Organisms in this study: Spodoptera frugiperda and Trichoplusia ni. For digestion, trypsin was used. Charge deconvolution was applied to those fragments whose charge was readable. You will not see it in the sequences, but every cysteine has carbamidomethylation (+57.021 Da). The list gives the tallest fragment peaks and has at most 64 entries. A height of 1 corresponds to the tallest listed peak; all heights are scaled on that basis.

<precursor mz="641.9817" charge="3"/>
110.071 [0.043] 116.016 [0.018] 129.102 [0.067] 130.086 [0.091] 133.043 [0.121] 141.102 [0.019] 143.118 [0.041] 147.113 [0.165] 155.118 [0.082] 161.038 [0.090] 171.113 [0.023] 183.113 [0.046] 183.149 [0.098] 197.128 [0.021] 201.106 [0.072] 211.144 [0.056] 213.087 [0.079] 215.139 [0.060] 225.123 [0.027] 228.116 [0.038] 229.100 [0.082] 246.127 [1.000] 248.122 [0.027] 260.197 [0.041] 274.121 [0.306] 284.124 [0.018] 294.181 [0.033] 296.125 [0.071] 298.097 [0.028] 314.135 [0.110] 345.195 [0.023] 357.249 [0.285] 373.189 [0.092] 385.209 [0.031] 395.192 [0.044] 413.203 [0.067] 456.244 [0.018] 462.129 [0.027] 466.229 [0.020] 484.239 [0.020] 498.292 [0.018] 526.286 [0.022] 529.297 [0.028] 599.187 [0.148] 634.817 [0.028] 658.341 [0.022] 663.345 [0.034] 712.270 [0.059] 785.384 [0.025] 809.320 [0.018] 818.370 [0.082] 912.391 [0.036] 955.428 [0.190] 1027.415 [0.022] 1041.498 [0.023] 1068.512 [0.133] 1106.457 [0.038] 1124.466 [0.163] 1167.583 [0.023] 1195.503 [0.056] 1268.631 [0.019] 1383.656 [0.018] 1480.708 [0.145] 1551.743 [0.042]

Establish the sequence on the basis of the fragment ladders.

The precursor has m/z 641.9817 and charge 3+, which gives a neutral mass of 1922.923 Da.

y ladder (C-terminus first), start = water + proton (19.018):
y1 147.113: +128.095 = K
y2 260.197: +113.084 = L/I
y3 357.249: +97.052 = P
y5 529.297: +172.048 = a gap consistent with D + G
y6 658.341: +129.044 = E
y7 818.370: +160.029 = C(+57.02)
y8 955.428: +137.058 = H
y9 1068.512: +113.084 = L/I
y10 1167.583: +99.071 = V
y11 1268.631: +101.048 = T
y12 1383.656: +115.025 = D
y13 1480.708: +97.052 = P
y14 1551.743: +71.035 = A
Subtracting the last y ion from MH+: 372.19 = unidentified residues

b series, N-terminal residue first, counted from a proton (1.007):
b2 274.121: +273.114 = a gap consistent with C(+57.02) + L/I, or S + W
b3 373.189: +99.068 = V

These steps get as far as {273.114}VAPDTVLHCE{172.048}PLK, leaving the gaps open. Read L as L or I.

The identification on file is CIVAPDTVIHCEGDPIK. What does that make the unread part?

Gap 273.114 -> C[Carbamidomethyl]I (273.115)
Gap 172.048 -> GD (172.048)
Peptide mass: 1922.923 Da (calculated).

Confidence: almost certain
Annotation:
mz,ion
246.127,a2+
274.121,b2+
357.249,y3+
955.428,y8+
147.113,y1+
1480.708,y13+
1068.512,y9+
133.043,a1+
314.135,int. PDT
183.149,int. PI-CO
373.189,b3+
130.086,y1-NH3+
818.370,y7+
213.087,int. PD
296.125,int. PDT-H2O
129.102,y1-H2O+
413.203,int. PDTV
211.144,int. PI
110.071,imm(H)
1551.743,y14+
143.118,int. VA-CO
260.197,y2+
663.345,int. PDTVIH
634.817,y11++
529.297,y5+
298.097,int. HC
462.129,int. CEGD
1167.583,y10+
171.113,int. VA
345.195,a3+
526.286,int. PDTVI
658.341,y6+
1268.631,y11+
1383.656,y12+
284.124,int. APD